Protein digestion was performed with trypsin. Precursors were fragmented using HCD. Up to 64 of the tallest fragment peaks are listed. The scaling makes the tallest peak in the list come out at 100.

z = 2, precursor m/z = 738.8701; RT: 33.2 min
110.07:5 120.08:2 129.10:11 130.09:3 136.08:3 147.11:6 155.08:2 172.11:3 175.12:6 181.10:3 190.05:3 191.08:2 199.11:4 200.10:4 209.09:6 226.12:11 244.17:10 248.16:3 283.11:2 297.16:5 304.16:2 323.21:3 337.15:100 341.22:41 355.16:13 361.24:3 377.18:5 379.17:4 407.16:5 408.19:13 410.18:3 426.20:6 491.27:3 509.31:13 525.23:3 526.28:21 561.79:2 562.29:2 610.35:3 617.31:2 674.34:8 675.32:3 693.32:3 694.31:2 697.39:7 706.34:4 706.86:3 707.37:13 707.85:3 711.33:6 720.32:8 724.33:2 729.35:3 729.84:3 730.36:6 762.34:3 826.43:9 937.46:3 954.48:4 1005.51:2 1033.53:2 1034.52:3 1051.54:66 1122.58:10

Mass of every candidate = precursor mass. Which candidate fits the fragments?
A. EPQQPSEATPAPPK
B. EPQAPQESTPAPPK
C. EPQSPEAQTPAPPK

Answer: B, EPQAPQESTPAPPK.

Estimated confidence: 99%
Ions assigned: {"337.15": "b3-18", "1051.54": "y10", "341.22": "y3", "526.28": "y10^2+", "408.19": "b4-18", "355.16": "b3", "509.31": "y5", "129.10": "y1-18", "226.12": "int. PQ", "1122.58": "y11", "244.17": "y2", "826.43": "y8", "674.34": "y13^2+", "697.39": "y7", "426.20": "b4", "730.36": "precursor-17^2+", "209.09": "b2-18", "147.11": "y1", "297.16": "int. PQA", "199.11": "a2", "200.10": "int. QA", "954.48": "y9", "610.35": "y6", "762.34": "b7-18", "323.21": "y3-18", "130.09": "y1-17", "172.11": "int. QA-28", "937.46": "y9-17", "1034.52": "y10-17", "562.29": "y11^2+ iso1", "561.79": "y11^2+", "1033.53": "y10-18", "617.31": "y12-17^2+"}